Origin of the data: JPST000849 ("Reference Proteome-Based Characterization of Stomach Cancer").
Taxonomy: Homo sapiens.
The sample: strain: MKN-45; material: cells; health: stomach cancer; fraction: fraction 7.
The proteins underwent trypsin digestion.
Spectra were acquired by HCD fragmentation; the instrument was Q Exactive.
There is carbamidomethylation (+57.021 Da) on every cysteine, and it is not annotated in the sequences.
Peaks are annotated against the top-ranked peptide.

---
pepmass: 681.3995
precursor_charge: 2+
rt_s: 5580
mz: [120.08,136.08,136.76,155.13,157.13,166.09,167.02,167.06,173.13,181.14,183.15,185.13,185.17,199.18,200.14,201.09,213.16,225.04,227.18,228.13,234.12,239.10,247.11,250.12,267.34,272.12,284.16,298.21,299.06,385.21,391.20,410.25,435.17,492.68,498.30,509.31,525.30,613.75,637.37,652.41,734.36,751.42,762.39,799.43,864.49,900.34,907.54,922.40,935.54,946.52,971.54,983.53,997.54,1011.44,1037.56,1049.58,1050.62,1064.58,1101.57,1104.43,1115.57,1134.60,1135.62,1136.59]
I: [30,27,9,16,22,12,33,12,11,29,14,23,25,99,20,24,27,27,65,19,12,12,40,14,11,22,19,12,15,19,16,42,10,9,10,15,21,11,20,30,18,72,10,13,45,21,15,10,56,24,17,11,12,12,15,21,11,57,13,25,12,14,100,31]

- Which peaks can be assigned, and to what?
  LA-28 internal 157.13; y(1) 181.14; LA internal 185.13; a(2) 199.18; LN-28 internal 200.14; AE internal 201.09; b(2) 227.18; LN internal 228.13; AEA internal 272.12; b(3) 298.21; LAEA internal 385.21; y(3) 410.25; b(5) 498.30; y(4) 509.31; y(5) 637.37; y(6) 751.42; y(7) 864.49; y(8) 935.54; y(9) 1064.58; y(10) 1135.62

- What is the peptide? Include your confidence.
  LLAEALNQVTQR[Label:13C(6)]
Probability correct: 99%

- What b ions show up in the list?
  b2, b3 and b5.

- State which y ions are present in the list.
  y1, y3, y4, y5, y6, y7, y8, y9 and y10.

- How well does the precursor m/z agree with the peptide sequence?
  Error +5.5 ppm vs. calculated m/z 681.3958.